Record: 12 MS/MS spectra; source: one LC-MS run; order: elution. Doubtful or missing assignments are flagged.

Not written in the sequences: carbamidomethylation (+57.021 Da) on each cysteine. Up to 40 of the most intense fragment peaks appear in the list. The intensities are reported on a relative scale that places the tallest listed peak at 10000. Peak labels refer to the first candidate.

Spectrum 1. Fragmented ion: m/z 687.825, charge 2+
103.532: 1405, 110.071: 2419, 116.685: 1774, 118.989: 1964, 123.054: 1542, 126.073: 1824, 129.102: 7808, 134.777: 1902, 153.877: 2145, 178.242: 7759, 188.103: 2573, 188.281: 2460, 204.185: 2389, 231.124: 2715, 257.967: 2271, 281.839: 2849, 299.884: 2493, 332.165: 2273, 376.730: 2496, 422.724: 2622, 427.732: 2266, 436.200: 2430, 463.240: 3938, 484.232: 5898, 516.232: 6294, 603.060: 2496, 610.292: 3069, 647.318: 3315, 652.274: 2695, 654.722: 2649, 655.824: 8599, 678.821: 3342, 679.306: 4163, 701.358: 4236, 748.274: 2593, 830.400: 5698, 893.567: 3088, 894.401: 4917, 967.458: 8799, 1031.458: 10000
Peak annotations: 436.20 -> y3 +M(ox)NR, 652.27 -> y5 +SE, 894.40 -> y7 +EI, 1031.46 -> y8 +H, 516.23 -> y8++, 610.29 -> b5, 701.36 -> y6-CH4SO, 830.40 -> y7-CH4SO, 967.46 -> y8-CH4SO, 484.23 -> y8-CH4SO++, 463.24 -> b4-H2O, 188.10 -> a2, 655.82 -> precursor-CH4SO++, 678.82 -> precursor-H2O++, 679.31 -> precursor-NH3++, 110.07 -> immonium H
Best match: NTKHEISEM(ox)NR, 0.99
Elemental formula: C54H91N19O21S
Monoisotopic mass: 1373.6358 Da

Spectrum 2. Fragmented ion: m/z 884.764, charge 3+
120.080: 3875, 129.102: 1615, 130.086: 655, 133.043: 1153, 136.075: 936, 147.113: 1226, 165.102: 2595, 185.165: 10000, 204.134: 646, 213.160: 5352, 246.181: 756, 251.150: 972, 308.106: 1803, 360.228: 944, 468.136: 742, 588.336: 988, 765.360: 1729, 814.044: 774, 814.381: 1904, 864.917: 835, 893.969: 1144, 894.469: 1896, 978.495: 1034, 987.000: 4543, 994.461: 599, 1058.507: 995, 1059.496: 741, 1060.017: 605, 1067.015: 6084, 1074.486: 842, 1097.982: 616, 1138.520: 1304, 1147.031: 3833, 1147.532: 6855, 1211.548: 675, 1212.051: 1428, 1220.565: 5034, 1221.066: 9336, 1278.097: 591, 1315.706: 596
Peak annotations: 147.11 -> y1 +K, 246.18 -> y2 +V, 588.34 -> y5 +NEV, 893.97 -> y15++, 987.00 -> y17++ +GE, 1067.02 -> y18++ +C, 1147.03 -> y19++ +C, 1220.57 -> y20++ +F, 814.04 -> y20+++, 213.16 -> b2 +VI, 360.23 -> b3 +F, 129.10 -> y1-H2O, 130.09 -> y1-NH3, 978.50 -> y17-NH3++, 1058.51 -> y18-NH3++, 1138.52 -> y19-NH3++, 1212.05 -> y20-NH3++, 185.17 -> a2, 308.11 -> int(FC), 468.14 -> int(FCC), 120.08 -> immonium F, 133.04 -> immonium C(cam), 814.38 -> y20+++ isotope, 894.47 -> y15++ isotope, 1147.53 -> y19++ isotope, 1221.07 -> y20++ isotope
Best match: VIFCCGETLEEREANKQNEVVK, 0.90
Elemental formula: C111H182N32O39S2
Monoisotopic mass: 2651.2683 Da

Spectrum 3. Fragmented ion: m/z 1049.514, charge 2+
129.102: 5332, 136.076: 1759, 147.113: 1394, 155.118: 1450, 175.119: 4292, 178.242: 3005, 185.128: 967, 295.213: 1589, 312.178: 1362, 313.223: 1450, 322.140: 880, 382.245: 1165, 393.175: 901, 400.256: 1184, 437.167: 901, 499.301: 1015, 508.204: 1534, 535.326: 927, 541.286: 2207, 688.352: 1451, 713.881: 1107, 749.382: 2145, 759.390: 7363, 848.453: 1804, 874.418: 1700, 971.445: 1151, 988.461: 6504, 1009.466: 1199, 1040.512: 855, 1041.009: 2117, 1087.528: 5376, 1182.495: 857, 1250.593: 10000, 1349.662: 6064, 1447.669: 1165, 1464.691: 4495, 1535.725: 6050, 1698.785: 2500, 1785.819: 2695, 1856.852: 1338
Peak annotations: 175.12 -> y1 +R, 312.18 -> y2 +H, 541.29 -> y5 +GTA, 688.35 -> y6 +F, 759.39 -> y7 +A, 874.42 -> y8 +D, 988.46 -> y9 +N, 1087.53 -> y10 +V, 1250.59 -> y11 +Y, 1349.66 -> y12 +V, 1464.69 -> y13 +D, 1535.73 -> y14 +A, 1698.79 -> y15 +Y, 1785.82 -> y16 +S, 1856.85 -> y17 +A, 313.22 -> b3 +KLA, 400.26 -> b4 +S, 749.38 -> b7 +YAD, 848.45 -> b8 +V, 1447.67 -> y13-NH3, 295.21 -> b3-H2O, 382.25 -> b4-H2O, 1040.51 -> precursor-H2O++, 1041.01 -> precursor-NH3++, 185.13 -> int(LA), 322.14 -> int(ASY), 393.18 -> int(ASYA), 437.17 -> int(SYAD), 136.08 -> immonium Y
Best match: KLASYADVYVNDAFGTAHR, 0.90
Elemental formula: C94H140N26O29
Monoisotopic mass: 2097.0280 Da

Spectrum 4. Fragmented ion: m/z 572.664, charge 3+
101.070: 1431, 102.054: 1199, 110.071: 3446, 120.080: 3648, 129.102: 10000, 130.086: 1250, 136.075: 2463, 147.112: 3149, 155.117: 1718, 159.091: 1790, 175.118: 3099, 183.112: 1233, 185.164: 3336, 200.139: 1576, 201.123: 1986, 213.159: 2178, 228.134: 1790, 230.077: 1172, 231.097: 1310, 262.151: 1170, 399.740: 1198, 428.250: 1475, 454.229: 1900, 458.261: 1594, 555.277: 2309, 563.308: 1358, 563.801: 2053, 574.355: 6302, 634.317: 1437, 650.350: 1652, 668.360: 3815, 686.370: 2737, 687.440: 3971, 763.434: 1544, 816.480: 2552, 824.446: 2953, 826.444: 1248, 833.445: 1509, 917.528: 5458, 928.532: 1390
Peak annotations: 147.11 -> y1 +K, 574.36 -> y5, 687.44 -> y6 +L, 816.48 -> y7 +E, 917.53 -> y8 +T, 686.37 -> b6, 129.10 -> y1-H2O, 130.09 -> y1-NH3, 399.74 -> y7-H2O++, 454.23 -> b4-H2O, 555.28 -> b5-H2O, 668.36 -> b6-H2O, 563.31 -> b10-NH3++, 102.05 -> a1, 201.12 -> a2, 231.10 -> int(TE), 428.25 -> int(LGEK), 458.26 -> int(KDTI)
Best match: EVKDTIITELGEKLK, 0.90
Elemental formula: C76H134N18O26
Monoisotopic mass: 1714.9717 Da

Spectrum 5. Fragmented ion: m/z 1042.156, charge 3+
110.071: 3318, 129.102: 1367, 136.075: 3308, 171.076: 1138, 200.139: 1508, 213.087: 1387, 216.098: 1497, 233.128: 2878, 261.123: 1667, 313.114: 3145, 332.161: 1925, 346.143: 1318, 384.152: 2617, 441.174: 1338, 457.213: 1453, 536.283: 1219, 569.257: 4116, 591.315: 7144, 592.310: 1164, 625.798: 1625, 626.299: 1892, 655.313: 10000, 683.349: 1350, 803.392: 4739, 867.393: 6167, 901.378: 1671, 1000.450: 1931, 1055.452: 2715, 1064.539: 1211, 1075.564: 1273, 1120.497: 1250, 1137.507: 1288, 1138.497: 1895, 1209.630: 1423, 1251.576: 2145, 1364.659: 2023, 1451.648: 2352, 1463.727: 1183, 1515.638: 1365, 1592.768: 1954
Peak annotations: 457.21 -> y3 +M(ox)YK, 655.31 -> y5 +PT, 867.39 -> y7 +PD, 1055.45 -> y9 +GM, 1515.64 -> y13, 216.10 -> b2 +QS, 129.10 -> y1-H2O, 591.32 -> y5-CH4SO, 803.39 -> y7-CH4SO, 1120.50 -> y10-CH4SO, 1451.65 -> y13-CH4SO, 313.11 -> b4-NH3, 384.15 -> b5-NH3, 441.17 -> b6-NH3, 901.38 -> b10-H2O, 1000.45 -> b11-H2O, 1137.51 -> b12-H2O, 1138.50 -> b12-NH3, 569.26 -> b12-H2O++, 1251.58 -> b13-NH3, 625.80 -> b13-H2O++, 626.30 -> b13-NH3++, 1364.66 -> b14-NH3, 1463.73 -> b15-NH3, 1592.77 -> b16-NH3, 213.09 -> int(PD), 233.13 -> int(PY-CO), 261.12 -> int(PY), 332.16 -> int(PYA), 346.14 -> int(PTM(ox)), 110.07 -> immonium H, 136.08 -> immonium Y
Best match: QSGGAGQFGEVHLIVEPYAEGMPDPTM(ox)YK, 0.60

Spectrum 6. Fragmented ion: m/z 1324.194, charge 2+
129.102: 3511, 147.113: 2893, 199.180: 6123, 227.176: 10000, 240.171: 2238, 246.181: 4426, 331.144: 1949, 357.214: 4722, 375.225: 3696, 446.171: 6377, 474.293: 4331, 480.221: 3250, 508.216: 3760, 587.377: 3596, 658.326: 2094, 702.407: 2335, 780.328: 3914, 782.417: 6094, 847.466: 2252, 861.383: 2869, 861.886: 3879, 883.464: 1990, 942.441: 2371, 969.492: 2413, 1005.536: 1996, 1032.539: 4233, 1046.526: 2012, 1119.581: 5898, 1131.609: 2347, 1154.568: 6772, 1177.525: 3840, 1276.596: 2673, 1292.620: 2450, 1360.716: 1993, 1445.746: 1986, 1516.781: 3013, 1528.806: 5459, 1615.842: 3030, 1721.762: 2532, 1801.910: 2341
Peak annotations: 147.11 -> y1 +K, 246.18 -> y2 +V, 375.23 -> y3 +E, 474.29 -> y4 +V, 587.38 -> y5 +I, 702.41 -> y6 +D, 1032.54 -> y9 +CGL, 1131.61 -> y10 +V, 1360.72 -> y13 +SAA, 1528.81 -> y15 +PA, 969.49 -> y19++, 1154.57 -> y23++, 227.18 -> b2 +II, 847.47 -> b8, 1005.54 -> b10 +GT, 1119.58 -> b11 +N, 1445.75 -> b15, 1516.78 -> b16 +A, 1615.84 -> b17 +V, 129.10 -> y1-H2O, 357.21 -> y3-H2O, 199.18 -> a2, 331.14 -> int(AVC), 446.17 -> int(CGLD), 508.22 -> int(PDSAH)
Best match: IIIPDSAHGTNPASAAVCGLDIVEVK, 0.99
Elemental formula: C115H191N31O38S
Monoisotopic mass: 2646.3687 Da

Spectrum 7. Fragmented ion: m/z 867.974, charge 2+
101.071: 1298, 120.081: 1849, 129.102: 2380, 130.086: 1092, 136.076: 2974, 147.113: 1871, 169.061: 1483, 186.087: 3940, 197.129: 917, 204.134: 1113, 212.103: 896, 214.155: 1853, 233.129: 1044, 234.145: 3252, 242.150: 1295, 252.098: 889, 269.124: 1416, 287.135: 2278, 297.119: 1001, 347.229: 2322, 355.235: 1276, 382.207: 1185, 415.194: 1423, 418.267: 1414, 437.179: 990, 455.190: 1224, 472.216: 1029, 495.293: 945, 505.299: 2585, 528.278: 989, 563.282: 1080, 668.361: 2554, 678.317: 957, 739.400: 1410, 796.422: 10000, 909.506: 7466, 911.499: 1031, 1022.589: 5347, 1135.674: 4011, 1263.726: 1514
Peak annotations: 147.11 -> y1 +K, 234.15 -> y2 +S, 347.23 -> y3 +L, 418.27 -> y4 +A, 505.30 -> y5 +S, 668.36 -> y6 +Y, 739.40 -> y7 +A, 796.42 -> y8 +G, 909.51 -> y9 +L, 1022.59 -> y10 +L, 1135.67 -> y11 +L, 1263.73 -> y12 +Q, 186.09 -> b2 +GQ, 287.14 -> b3 +T, 472.22 -> b5 +GQ, 129.10 -> y1-H2O, 130.09 -> y1-NH3, 169.06 -> b2-NH3, 269.12 -> b3-H2O, 455.19 -> b5-NH3, 214.16 -> int(QL-CO), 242.15 -> int(QL), 355.24 -> int(QLL), 415.19 -> int(QTGQ), 101.07 -> immonium Q, 136.08 -> immonium Y
Best match: GQTGQQLLLGAYSALSK, 0.99
Elemental formula: C76H127N21O25
Monoisotopic mass: 1733.9312 Da

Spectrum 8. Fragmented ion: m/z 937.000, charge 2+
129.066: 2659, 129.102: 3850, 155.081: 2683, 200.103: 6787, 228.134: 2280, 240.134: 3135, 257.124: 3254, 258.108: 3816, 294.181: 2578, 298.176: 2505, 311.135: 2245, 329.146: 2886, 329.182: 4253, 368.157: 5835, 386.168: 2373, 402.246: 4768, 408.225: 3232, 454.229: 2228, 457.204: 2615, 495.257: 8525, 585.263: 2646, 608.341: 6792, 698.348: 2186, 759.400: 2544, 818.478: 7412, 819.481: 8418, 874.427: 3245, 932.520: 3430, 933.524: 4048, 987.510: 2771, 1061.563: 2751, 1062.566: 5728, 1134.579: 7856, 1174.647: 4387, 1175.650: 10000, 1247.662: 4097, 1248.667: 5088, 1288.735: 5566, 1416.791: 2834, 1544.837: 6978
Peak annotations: 402.25 -> y4, 759.40 -> y7 +EID, 874.43 -> y8 +D, 987.51 -> y9 +I, 1134.58 -> y10 +F, 1247.66 -> y11 +I, 1544.84 -> y14 +PSI, 329.18 -> b3 +EKA, 240.13 -> b2-H2O, 408.23 -> b4-H2O, 495.26 -> b5-H2O, 608.34 -> b6-H2O, 228.13 -> int(AVG), 298.18 -> int(PSI), 1248.67 -> y11 isotope
Best match: EKAPSIIFIDEIDAVGR, 0.90
Elemental formula: C84H137N21O27
Monoisotopic mass: 1871.9993 Da
Likely also present: AGAEGAQIIENPILSNFK (2+), giving 129.07 -> b2, 200.10 -> b3, 294.18 -> y2, 329.15 -> b4, 386.17 -> b5, 457.20 -> b6, 585.26 -> b7, 698.35 -> b8, 818.48 -> y7, 932.52 -> y8, 1061.56 -> y9, 1174.65 -> y10

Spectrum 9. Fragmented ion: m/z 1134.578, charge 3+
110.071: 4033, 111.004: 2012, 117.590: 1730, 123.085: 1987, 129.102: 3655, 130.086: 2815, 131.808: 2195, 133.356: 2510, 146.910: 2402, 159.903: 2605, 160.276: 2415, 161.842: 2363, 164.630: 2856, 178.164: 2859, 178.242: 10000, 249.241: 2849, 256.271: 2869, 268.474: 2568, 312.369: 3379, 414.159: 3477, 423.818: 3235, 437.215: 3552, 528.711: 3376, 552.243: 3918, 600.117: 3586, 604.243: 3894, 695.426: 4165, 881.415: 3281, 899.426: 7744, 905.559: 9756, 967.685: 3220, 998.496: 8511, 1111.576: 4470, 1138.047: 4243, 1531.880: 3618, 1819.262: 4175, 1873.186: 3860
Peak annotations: 695.43 -> y6, 905.56 -> y8 +PI, 437.22 -> b4, 552.24 -> b5 +D, 899.43 -> b8 +VTF, 998.50 -> b9 +V, 1111.58 -> b10 +L, 129.10 -> y1-H2O, 130.09 -> y1-NH3, 881.42 -> b8-H2O, 414.16 -> int(NDSP), 110.07 -> immonium H
Best match: EGIHDVTFVLCNTDAQALNDSPVPIHLQLGK, 0.60

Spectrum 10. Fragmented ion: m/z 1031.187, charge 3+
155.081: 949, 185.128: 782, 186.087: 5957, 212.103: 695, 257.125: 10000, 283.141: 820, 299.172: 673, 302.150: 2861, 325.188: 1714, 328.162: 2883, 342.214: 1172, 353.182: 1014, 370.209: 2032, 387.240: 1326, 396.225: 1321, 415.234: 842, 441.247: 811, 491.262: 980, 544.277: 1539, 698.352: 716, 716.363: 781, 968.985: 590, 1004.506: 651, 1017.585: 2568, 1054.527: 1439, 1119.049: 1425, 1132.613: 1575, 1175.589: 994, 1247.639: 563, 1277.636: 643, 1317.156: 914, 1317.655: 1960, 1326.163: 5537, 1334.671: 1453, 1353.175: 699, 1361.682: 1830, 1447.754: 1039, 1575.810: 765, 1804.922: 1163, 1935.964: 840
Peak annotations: 491.26 -> y4, 1017.59 -> y8, 1132.61 -> y9 +D, 1247.64 -> y10 +D, 1334.67 -> y11 +S, 1447.75 -> y12 +L, 1575.81 -> y13 +Q, 1804.92 -> y15 +TQ, 1935.96 -> y16 +M, 1054.53 -> y18++ +TA, 1119.05 -> y19++ +E, 1175.59 -> y20++ +I, 1277.64 -> y22++ +GF, 1326.16 -> y23++ +P, 1361.68 -> y24++ +A, 186.09 -> b2 +AN, 257.13 -> b3 +A, 370.21 -> b4 +I, 441.25 -> b5 +A, 1317.66 -> y11-NH3, 1317.16 -> y23-H2O++, 1353.18 -> y24-NH3++, 353.18 -> b4-NH3, 342.21 -> a4, 155.08 -> int(PG), 185.13 -> int(AI), 299.17 -> int(NAI), 302.15 -> int(PGF), 415.23 -> int(PGFI), 544.28 -> int(PGFIE)
Best match: ANAIAPGFIETAMTQQLSDDIRKEWASK, 0.99
Elemental formula: C135H215N37O44S
Monoisotopic mass: 3090.5444 Da

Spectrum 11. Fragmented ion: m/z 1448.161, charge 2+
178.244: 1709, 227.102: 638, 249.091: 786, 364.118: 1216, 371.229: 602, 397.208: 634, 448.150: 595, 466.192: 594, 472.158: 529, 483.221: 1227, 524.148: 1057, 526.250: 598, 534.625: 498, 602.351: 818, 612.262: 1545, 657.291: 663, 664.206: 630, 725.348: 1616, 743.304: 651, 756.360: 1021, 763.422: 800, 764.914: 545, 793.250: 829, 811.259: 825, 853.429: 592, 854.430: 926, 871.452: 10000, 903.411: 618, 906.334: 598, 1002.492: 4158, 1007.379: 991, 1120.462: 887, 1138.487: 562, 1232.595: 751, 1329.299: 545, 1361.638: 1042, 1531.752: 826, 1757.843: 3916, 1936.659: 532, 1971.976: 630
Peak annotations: 602.35 -> y5, 871.45 -> y8 +PGD, 1002.49 -> y9 +M, 1232.60 -> y11 +MV, 1361.64 -> y12 +E, 1531.75 -> y14 +GI, 1757.84 -> y16 +PE, 1971.98 -> y18 +TL, 249.09 -> b2 +TM(ox), 364.12 -> b3 +D, 524.15 -> b4 +C, 811.26 -> b7 +TGE, 371.23 -> y3-H2O, 854.43 -> y8-NH3, 664.21 -> b6-H2O, 793.25 -> b7-H2O, 906.33 -> b8-H2O, 1007.38 -> b9-H2O, 1120.46 -> b10-H2O, 227.10 -> int(PE), 397.21 -> int(LPEG), 448.15 -> int(CTGE), 483.22 -> int(PGDNV), 526.25 -> int(PEGIE), 612.26 -> int(PGDNVE), 657.29 -> int(PEGIEM)
Best match: TM(ox)DCTGEITLPEGIEMVMPGDNVEIK, 0.90
Elemental formula: C120H199N29O45S4
Monoisotopic mass: 2894.3058 Da

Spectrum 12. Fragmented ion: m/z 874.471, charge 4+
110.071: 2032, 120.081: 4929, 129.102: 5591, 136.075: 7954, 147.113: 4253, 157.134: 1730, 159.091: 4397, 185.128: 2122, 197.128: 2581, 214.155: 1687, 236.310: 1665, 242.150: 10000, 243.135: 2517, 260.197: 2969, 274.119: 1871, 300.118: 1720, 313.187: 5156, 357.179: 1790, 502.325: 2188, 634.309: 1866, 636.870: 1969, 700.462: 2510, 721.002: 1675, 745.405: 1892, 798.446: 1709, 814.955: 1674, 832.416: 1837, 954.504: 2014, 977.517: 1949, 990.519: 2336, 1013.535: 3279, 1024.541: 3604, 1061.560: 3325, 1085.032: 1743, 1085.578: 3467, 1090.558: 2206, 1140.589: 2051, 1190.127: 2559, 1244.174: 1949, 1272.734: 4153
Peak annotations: 147.11 -> y1 +K, 260.20 -> y2 +I, 502.33 -> y4 +EL, 700.46 -> y6 +VV, 1272.73 -> y11, 636.87 -> y11++, 814.96 -> y14++ +NEI, 1090.56 -> y18++, 1061.56 -> y27+++, 242.15 -> b3 +AGI, 313.19 -> b4 +A, 1140.59 -> b21++, 129.10 -> y1-H2O, 214.16 -> a3, 157.13 -> int(IA-CO), 185.13 -> int(IA), 243.14 -> int(EI), 274.12 -> int(SW), 357.18 -> int(NEI), 110.07 -> immonium H, 120.08 -> immonium F, 136.08 -> immonium Y, 159.09 -> immonium W
Best match: AGIALTDTFVKVVSWYDNEIGYSHKVVELIK, 0.90
Elemental formula: C163H252N38O47
Monoisotopic mass: 3493.8497 Da

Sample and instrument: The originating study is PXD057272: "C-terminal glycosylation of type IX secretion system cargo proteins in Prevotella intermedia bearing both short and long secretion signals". Sample species: Prevotella intermedia ATCC 25611 = DSM 20706. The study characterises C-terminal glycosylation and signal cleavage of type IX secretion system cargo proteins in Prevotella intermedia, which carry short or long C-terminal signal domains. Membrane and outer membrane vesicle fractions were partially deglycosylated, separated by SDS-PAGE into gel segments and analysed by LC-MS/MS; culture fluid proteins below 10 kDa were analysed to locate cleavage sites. Anaerobic culture 24 h; membrane, vesicle and culture fluid fractions; partial TFMS deglycosylation; SDS-PAGE into 12 gel segments, in-gel trypsin digestion; nanoLC-MS/MS on Orbitrap Fusion Lumos with FAIMS (-25/-45 V), HCD and targeted CID. Sample conditions: strain: ATCC 25611; medium: brain-heart infusion and tryptic soy broth with hemin, vitamin K and cysteine; time: 24 h growth. Proteolysis: trypsin. The instrument was Orbitrap Fusion Lumos.